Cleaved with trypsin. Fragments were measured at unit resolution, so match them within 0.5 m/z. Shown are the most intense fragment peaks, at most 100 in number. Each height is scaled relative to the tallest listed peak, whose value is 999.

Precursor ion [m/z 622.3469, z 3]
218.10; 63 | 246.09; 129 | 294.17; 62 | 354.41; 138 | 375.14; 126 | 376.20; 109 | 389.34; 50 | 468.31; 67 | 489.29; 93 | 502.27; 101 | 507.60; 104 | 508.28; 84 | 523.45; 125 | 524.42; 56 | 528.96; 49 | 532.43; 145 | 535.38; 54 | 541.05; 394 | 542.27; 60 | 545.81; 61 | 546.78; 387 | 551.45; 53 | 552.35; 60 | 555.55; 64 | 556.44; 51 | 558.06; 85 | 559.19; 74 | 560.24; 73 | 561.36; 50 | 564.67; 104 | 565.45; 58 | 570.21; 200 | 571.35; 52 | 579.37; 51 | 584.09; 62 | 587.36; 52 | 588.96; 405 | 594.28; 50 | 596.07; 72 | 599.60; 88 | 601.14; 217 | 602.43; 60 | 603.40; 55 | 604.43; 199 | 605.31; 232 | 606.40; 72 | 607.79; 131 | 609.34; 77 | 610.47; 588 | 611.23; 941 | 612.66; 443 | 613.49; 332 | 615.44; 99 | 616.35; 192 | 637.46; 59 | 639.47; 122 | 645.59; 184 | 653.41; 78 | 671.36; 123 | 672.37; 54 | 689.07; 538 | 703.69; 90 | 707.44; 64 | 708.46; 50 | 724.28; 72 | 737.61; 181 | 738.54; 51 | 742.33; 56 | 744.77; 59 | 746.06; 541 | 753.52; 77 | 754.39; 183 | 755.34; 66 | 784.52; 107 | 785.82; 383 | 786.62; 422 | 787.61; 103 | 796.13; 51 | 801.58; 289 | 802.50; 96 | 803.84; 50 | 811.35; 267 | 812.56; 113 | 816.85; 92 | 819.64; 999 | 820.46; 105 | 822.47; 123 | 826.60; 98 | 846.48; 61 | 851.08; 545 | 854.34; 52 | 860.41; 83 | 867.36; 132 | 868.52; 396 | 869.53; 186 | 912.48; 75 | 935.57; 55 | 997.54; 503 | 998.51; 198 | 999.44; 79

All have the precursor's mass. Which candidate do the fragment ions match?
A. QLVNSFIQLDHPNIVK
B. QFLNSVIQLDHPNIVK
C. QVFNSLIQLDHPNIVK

Choose C, QVFNSLIQLDHPNIVK. b and y ions matched: 16 for A, 16 for B and 19 for C.

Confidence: 99%
Explained peaks:
  246.09 y2
  354.41 y6 2+
  375.14 b3
  468.31 y8 2+
  489.29 b4
  532.43 y9 2+
  546.78 y14 3+
  552.35 y5-H2O
  570.21 y5
  571.35 y5 isotope
  588.96 y10 2+
  616.35 prec-H2O 3+
  639.47 b11-H2O 2+
  645.59 y11 2+
  671.36 b6-H2O
  689.07 y12 2+
  707.44 y6
  746.06 y13 2+
  784.52 b7-H2O
  801.58 b14-H2O 2+
  819.64 y14 2+
  822.47 y7
  851.08 b15-H2O 2+
  935.57 y8